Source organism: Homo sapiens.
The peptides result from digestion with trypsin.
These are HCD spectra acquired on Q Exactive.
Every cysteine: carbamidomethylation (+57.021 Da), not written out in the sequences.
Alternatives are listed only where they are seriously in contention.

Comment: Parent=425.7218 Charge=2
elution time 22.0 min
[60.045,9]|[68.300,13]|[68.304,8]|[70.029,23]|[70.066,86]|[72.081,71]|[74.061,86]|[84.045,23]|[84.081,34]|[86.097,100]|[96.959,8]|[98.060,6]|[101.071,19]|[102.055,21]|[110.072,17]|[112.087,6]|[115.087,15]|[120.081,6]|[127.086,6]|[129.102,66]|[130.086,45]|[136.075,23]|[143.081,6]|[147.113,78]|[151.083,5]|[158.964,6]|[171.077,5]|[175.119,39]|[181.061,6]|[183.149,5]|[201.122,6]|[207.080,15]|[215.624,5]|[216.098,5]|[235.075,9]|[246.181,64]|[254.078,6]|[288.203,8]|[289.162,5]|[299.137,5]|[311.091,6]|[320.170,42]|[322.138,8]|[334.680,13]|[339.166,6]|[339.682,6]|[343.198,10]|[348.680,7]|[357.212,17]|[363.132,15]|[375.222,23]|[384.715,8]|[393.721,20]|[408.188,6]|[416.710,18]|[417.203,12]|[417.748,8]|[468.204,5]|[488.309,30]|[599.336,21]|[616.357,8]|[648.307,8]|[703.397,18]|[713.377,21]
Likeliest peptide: M(+15.99)SQLEVK (confidence 99%)
PTMs: oxidation on M1; Cleavages seen: 6 of 6; Protein: Desmoplakin (DSP, P15924); Residues: 316-322
Annotated peaks:
m/z 60.045: immonium S
m/z 72.081: immonium V
m/z 84.045: immonium E-18
m/z 84.081: immonium K-17
m/z 86.097: immonium L/I
m/z 101.071: immonium Q
m/z 102.055: immonium E
m/z 129.102: y1-18
m/z 130.086: y1-17
m/z 147.113: y1
m/z 171.077: b2-64
m/z 207.080: a2
m/z 216.098: int. SQ
m/z 235.075: b2
m/z 246.181: y2
m/z 299.137: b3-64
m/z 343.198: y6-18(2+)
m/z 357.212: y3-18
m/z 363.132: b3
m/z 375.222: y3
m/z 393.721: precursor-64(2+)
m/z 416.710: precursor-18(2+)
m/z 417.203: precursor-17(2+)
m/z 488.309: y4
m/z 599.336: y5-17
m/z 616.357: y5
m/z 703.397: y6